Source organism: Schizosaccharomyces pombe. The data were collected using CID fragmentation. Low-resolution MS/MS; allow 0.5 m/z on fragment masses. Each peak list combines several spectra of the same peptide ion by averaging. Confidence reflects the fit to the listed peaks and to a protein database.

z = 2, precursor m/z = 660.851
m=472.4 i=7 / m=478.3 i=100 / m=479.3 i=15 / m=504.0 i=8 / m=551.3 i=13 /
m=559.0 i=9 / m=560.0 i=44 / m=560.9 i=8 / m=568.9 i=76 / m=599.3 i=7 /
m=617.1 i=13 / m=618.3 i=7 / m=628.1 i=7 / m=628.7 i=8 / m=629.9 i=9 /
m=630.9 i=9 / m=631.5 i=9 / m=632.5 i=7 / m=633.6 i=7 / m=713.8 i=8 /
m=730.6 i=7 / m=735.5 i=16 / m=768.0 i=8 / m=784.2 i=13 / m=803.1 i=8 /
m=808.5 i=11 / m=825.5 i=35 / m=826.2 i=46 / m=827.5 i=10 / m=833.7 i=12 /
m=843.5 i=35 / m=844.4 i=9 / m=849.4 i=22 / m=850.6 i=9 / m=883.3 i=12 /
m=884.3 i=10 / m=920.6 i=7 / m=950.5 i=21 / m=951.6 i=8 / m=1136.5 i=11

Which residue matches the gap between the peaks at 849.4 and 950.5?
The spacing of 101.1 matches threonine (T), whose residue mass is 101.0.

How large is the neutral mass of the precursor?
M = (m/z − 1.00728) × 2 = 1319.687 Da.

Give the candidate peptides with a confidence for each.
1. ALWTNSGLPFSK, secure

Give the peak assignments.
b4	472.4
y4	478.3
y4 13C	479.3
y10-H2O++	560.0
y10++	568.9
b7	730.6
y7	735.5
b8-H2O	825.5
b8	843.5
b8 13C	844.4
y8	849.4
y8 13C	850.6
y9	950.5
y9 13C	951.6
y10	1136.5

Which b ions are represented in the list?
b4, b7 and b8.

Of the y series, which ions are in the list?
y4, y7, y8, y9 and y10.

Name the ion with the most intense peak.
m/z: 478.3 | Ion: y4 | Description: the last 4 residues (PFSK), charge 1+

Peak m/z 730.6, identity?
That's b7 at m/z 730.6, in other words the first 7 residues (ALWTNSG), charge 1+.